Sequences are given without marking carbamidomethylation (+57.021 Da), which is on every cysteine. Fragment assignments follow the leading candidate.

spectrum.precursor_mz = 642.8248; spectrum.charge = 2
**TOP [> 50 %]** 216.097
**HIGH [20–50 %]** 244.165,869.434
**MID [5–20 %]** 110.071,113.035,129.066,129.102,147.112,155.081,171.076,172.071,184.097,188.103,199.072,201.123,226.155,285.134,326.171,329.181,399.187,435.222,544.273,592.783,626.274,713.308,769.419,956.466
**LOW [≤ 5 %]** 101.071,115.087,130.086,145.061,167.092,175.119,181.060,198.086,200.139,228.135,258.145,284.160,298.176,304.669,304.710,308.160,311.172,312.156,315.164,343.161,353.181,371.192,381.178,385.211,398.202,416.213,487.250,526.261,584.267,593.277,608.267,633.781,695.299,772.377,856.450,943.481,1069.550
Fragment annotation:
- 147.112: y(1) +K
- 244.165: y(2) +P
- 487.250: y(5) +GGE
- 544.273: y(6) +G
- 772.377: y(7) +K[Succinyl]
- 869.434: y(8) +P
- 435.222: y(8)(2+)
- 956.466: y(9) +S
- 1069.550: y(10) +L
- 216.097: b(2) +TN
- 329.181: b(3) +L
- 416.213: b(4) +S
- 371.192: b(6)(2+) +PK[Succinyl]
- 129.102: y(1)-H2O
- 130.086: y(1)-NH3
- 226.155: y(2)-H2O
- 526.261: y(6)-H2O
- 198.086: b(2)-H2O
- 199.072: b(2)-NH3
- 311.172: b(3)-H2O
- 312.156: b(3)-NH3
- 398.202: b(4)-H2O
- 399.187: b(4)-NH3
- 188.103: a(2)
- 172.071: internal GGG
- 200.139: internal NL-CO
- 201.123: internal LS
- 228.135: internal NL
- 298.176: internal LSP
- 315.164: internal NLS
- 326.171: internal PK[Succinyl]
- 343.161: internal K[Succinyl]GG
- 626.274: internal PK[Succinyl]GGGE
Sequence: TNLSPK[Succinyl]GGGEPK
Confidence: strong
Competing matches: none close
Modified residues: succinylation on K6
Chemical formula: C54H89N15O21
Monoisotopic mass: 1283.6357 Da
Matched intensity: 73%
Backbone bonds with an ion: 8 of 11
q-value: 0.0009
Observed mass: 1283.635 Da
Peptide ends: one end was not made by the enzyme

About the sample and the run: Biological source: Mus musculus. Brain tissue lysed in urea buffer with nicotinamide and trichostatin A, trypsin-digested, succinyllysine peptides enriched with antibody beads, C18 ZipTip desalting; EASY-nLC 1200 reverse-phase gradient, Q Exactive HF(-X) data-dependent HCD, label-free quantification. The sample: strain: C57BL/6; material: brain tissue; treatment: sham (saline injection); time: 3 days after surgery; extract: succinyllysine-enriched peptides. Digestion protease: trypsin. MS/MS on Q Exactive HF, fragmentation by HCD.